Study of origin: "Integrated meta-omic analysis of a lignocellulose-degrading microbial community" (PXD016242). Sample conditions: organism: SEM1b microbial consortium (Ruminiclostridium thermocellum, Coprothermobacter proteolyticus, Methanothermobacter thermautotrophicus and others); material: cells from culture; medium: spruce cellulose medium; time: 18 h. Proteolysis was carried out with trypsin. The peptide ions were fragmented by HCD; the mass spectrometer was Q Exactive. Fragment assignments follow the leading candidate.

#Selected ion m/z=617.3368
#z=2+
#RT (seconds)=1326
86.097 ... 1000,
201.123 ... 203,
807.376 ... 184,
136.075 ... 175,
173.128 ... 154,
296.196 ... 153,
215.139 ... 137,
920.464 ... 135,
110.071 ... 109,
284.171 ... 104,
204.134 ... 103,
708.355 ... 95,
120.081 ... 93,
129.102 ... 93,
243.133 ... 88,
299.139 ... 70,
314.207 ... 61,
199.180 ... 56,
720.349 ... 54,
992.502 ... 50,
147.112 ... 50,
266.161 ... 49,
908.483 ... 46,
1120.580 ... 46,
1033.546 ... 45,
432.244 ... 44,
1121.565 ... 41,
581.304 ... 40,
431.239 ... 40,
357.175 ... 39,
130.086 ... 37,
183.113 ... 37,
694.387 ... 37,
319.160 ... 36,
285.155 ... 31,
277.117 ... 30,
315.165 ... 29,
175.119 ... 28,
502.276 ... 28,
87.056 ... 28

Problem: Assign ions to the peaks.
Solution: y1 +K (147.112); y2 +H (284.171); y3 +F (431.239); y4 +A (502.276); y6 +SM (720.349); y7 +S (807.376); y8 +L (920.464); y9 +I (1033.546); y10 +S (1120.580); b2 +IS (201.123); b3 +I (314.207); y1-H2O (129.102); y1-NH3 (130.086); y2-H2O (266.161); b2-H2O (183.113); b3-H2O (296.196); a2 (173.128); immonium L/I (86.097); immonium H (110.071); immonium F (120.081)

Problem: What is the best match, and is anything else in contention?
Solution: ISILSSMAFHK (99%)

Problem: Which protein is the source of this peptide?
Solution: Homoserine dehydrogenase (Cthe_0290, A3DC50, Acetivibrio thermocellus), residues 206 to 216.

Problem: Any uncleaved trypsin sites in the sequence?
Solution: Missed sites: 0.

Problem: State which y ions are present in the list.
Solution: y1, y2, y3, y4, y6, y7, y8, y9 and y10.